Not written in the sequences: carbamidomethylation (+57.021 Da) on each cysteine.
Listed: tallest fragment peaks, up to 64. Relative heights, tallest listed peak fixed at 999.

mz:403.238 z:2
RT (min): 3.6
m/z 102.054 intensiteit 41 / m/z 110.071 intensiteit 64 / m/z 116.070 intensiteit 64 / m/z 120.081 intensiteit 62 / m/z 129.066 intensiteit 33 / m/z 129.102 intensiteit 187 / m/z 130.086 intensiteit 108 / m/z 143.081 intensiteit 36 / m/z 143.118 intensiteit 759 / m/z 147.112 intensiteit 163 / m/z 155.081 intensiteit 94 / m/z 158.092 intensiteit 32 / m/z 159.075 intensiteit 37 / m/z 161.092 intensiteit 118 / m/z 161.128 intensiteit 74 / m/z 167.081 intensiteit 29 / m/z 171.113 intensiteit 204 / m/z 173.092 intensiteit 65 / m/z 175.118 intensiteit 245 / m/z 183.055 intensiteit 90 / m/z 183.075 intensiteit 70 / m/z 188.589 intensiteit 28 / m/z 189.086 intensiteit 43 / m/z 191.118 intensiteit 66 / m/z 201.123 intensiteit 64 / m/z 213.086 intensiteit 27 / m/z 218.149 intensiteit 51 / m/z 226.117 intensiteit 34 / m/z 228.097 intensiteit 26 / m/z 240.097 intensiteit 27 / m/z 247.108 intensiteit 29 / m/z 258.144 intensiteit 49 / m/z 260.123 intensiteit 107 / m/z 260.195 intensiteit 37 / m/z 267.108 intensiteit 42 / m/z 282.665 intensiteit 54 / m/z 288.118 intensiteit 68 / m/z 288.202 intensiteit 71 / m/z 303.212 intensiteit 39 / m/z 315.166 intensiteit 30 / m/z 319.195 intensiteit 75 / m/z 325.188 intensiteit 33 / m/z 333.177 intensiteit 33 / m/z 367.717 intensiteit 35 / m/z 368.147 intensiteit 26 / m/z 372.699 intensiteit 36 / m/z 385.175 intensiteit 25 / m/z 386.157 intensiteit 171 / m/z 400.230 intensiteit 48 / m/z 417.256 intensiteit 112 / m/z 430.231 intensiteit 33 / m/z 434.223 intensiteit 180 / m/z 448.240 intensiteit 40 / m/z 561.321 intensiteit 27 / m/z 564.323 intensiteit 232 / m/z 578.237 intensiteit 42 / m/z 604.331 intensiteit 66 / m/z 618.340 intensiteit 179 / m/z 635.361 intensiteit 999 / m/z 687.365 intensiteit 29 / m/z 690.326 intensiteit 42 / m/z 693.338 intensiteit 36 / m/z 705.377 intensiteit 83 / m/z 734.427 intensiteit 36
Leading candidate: AVAFNKR (almost certain, 99%)
Modifications: none
Chemical formula: C36H60N12O9
Theoretical neutral mass: 804.4606 Da
Matched intensity: 50%
Bonds covered: 6 of 6
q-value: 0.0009
Neutral mass: 804.461 Da
Residues whose order the peaks leave open: none
Interpreted peaks: 175.118 y1 +R, 303.212 y2 +K, 417.256 y3 +N, 564.323 y4 +F, 282.665 y4^2, 635.361 y5 +A, 734.427 y6 +V, 367.717 y6^2, 171.113 b2 +AV, 158.092 y1-NH3, 400.230 y3-NH3, 618.340 y5-NH3, 143.118 a2, 120.081 imm(F)
Likely co-fragmented peptide: TSGLETAK [z=2] - 147.112 y1, 189.086 b2, 218.149 y2, 319.195 y3, 448.240 y4, 561.321 y5, 705.377 y7

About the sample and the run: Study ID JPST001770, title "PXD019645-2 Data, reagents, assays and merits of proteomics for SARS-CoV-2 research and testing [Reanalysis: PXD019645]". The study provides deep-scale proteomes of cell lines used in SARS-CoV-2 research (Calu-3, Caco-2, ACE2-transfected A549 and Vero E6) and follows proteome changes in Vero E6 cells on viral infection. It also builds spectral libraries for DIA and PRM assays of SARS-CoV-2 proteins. Enzyme used for proteolysis: trypsin. The instrument in this experiment was Orbitrap Fusion Lumos.